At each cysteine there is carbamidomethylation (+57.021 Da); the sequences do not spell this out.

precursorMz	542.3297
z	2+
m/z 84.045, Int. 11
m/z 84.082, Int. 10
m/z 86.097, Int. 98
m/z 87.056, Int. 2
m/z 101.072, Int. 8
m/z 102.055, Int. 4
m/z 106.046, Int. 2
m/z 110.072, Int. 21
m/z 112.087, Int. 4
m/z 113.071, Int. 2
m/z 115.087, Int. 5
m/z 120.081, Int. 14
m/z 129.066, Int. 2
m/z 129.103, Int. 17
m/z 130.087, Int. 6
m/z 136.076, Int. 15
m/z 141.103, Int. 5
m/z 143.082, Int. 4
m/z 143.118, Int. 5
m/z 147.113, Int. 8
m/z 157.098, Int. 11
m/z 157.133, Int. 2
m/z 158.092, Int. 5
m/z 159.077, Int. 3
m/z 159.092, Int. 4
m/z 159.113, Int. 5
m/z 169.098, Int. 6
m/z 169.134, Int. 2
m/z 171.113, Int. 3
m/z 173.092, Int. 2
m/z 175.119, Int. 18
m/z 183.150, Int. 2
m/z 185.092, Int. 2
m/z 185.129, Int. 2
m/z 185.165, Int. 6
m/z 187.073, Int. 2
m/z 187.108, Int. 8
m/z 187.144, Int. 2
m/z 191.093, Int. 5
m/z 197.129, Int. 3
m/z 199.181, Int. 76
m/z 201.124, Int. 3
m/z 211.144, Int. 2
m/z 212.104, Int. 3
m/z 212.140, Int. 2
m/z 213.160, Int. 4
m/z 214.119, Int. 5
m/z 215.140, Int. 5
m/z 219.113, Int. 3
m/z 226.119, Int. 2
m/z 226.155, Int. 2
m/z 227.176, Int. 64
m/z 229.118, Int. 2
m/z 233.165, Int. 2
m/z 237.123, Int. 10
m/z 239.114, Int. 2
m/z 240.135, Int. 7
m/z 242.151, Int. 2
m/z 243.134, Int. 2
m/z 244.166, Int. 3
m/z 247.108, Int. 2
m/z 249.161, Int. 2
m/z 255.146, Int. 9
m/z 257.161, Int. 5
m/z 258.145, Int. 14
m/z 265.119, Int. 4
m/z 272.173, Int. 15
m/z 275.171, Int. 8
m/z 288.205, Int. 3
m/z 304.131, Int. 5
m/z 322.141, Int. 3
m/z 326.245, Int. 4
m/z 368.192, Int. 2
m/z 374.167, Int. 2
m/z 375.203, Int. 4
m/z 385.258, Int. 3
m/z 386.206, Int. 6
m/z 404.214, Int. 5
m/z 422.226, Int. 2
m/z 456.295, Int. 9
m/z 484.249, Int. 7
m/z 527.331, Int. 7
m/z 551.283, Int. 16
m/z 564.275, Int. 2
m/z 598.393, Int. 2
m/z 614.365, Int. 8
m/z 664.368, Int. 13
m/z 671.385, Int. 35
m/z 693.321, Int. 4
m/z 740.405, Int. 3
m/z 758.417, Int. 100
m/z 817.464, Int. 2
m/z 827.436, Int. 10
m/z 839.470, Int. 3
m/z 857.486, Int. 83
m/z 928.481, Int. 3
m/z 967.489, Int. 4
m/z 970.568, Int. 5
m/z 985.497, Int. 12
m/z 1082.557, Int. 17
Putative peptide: LLVSGSAALPR
Est. probability: 0.99
Elemental formula: C48H86N14O14
Error: +0.0 ppm
Bond coverage: 10 of 10
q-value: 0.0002
Protein match: Long-chain-fatty-acid--CoA ligase (lcfB7, A0ABY3ZCG6)
Organism: Streptomyces rimosus
Residues whose order the peaks leave open: none
Fragment ions:
* 86.097 = Imm-L/I
* 112.087 = Imm-R-NH3
* 115.087 = int. AA-CO
* 143.082 = int. AA
* 157.133 = int. AL-CO
* 158.092 = y1-NH3
* 159.077 = int. SA
* 159.113 = int. VS-CO
* 169.098 = int. VS-H2O
* 175.119 = y1
* 183.150 = int. LP-CO
* 185.129 = int. AL
* 185.165 = int. LV-CO
* 187.108 = int. VS
* 199.181 = a2
* 211.144 = int. LP
* 213.160 = int. LV
* 227.176 = b2
* 255.146 = y2-NH3
* 272.173 = y2
* 326.245 = b3
* 385.258 = y3
* 456.295 = y4
* 527.331 = y5
* 614.365 = y6
* 671.385 = y7
* 740.405 = y8-H2O
* 758.417 = y8
* 839.470 = y9-H2O
* 857.486 = y9
* 970.568 = y10

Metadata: Sample: Streptomyces rimosus subsp. rimosus. Digestion of the proteins employed trypsin. Acquisition instrument: Q Exactive HF. Fragment m/z values are singly charged equivalents where a charge could be assigned, and as recorded otherwise.